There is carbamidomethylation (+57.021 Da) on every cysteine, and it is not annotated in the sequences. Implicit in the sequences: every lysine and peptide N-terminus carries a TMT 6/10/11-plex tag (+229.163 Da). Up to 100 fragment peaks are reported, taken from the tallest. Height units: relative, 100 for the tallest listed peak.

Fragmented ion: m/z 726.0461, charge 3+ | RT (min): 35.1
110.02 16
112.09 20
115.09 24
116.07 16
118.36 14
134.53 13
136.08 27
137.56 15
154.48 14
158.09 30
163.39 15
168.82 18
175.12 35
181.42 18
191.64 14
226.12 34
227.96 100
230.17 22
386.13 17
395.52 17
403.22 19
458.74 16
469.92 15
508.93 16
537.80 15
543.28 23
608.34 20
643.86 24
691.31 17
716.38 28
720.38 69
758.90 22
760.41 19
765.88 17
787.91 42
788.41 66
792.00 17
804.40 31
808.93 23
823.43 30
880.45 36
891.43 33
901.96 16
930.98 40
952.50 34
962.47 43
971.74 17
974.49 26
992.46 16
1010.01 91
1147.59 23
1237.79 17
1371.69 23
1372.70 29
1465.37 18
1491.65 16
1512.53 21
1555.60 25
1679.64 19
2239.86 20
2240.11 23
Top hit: STSSGRPQAIASGSGAASGAAR
Confidence in the match: 0.90
Mods: only the fixed ones
Formula: C84[13C]4H151N30[15N]O33
Monoisotopic mass: 2175.1195 Da
Mass error: -1.4 ppm
Share of listed intensity explained: 29%
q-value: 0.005
Observed mass: 2175.116 Da
Stretches of unproven order: S1-R6, P7-I10, G13-S14, G15-S18, G19-A21
Labelled peaks: immonium R-17 at 112.09; y1-17 at 158.09; y1 at 175.12; intact tag at 230.17; b6^2 at 403.22; precursor-17^3 at 720.38; b14^2 at 758.90; b6-17 at 788.41; y10 at 804.40; y11 at 891.43; b18^2 at 901.96; y12 at 962.47; y16 at 1371.69; y16 M+1 at 1372.70

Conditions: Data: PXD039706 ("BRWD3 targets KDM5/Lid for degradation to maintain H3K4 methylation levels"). The sample analysed here came from Drosophila melanogaster. The protease used was trypsin. Instrument: Orbitrap Fusion; fragmentation: HCD.